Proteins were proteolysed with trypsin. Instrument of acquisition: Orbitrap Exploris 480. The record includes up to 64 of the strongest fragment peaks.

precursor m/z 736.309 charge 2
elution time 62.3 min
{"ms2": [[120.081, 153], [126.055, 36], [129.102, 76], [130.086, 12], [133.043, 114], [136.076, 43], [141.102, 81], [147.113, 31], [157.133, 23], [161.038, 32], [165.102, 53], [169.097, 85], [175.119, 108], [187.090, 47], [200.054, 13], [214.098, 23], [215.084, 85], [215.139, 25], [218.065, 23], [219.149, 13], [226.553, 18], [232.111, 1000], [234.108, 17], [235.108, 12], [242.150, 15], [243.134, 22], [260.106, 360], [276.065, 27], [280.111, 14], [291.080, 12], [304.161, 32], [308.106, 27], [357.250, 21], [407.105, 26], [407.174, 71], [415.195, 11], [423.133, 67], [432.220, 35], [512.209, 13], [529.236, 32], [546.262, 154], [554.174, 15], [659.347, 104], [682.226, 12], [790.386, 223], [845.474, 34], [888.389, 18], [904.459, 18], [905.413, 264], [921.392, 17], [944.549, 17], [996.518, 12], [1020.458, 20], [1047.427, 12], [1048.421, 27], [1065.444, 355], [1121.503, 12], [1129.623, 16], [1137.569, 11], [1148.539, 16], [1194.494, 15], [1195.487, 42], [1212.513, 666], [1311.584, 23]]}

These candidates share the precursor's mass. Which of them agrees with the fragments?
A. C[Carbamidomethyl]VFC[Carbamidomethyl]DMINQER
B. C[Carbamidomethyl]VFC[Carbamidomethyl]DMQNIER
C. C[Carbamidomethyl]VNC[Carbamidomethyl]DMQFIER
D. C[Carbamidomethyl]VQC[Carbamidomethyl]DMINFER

The peptide is C[Carbamidomethyl]VFC[Carbamidomethyl]DMINQER (A).

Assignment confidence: high
Marked peaks: 175.119 y_1, 304.161 y_2, 432.220 y_3, 546.262 y_4, 659.347 y_5, 790.386 y_6, 905.413 y_7, 1065.444 y_8, 1212.513 y_9, 1311.584 y_10, 260.106 b_2, 407.174 b_3, 682.226 b_5, 415.195 y_3-NH3, 529.236 y_4-NH3, 888.389 y_7-NH3, 1047.427 y_8-H2O, 1048.421 y_8-NH3, 1194.494 y_9-H2O, 1195.487 y_9-NH3, 133.043 a_1, 232.111 a_2, 276.065 int(C[Carbamidomethyl]D), 280.111 int(FC[Carbamidomethyl]-CO), 308.106 int(FC[Carbamidomethyl]), 407.105 int(C[Carbamidomethyl]DM), 423.133 int(FC[Carbamidomethyl]D), 554.174 int(FC[Carbamidomethyl]DM), 120.081 imm. F